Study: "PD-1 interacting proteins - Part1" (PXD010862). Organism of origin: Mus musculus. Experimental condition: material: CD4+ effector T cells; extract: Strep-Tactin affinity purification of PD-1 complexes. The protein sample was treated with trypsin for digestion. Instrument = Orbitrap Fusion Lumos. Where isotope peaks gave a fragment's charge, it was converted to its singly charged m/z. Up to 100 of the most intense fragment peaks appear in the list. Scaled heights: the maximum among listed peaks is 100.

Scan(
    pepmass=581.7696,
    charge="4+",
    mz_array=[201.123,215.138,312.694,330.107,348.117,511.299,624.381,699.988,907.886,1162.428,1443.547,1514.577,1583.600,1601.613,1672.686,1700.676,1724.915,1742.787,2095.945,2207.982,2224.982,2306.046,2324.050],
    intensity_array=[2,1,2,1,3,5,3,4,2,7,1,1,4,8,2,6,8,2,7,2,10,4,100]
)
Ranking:
* VEDMAELTC[Carbamidomethyl]LNEASVLHNLK with a calcium ion in place of two protons (+37.947 Da) (unlocalised)	tentative
Measured neutral mass: 2323.049 Da
What each peak is: 511.299: y4, 624.381: y5, 312.694: y5^2, 2095.945: y18, 2224.982: y19, 1443.547: b12, 1514.577: b13, 1601.613: b14, 1700.676: b15, 2207.982: y19-NH3, 1583.600: b14-H2O, 201.123: a2, 1672.686: a15, 2324.050: p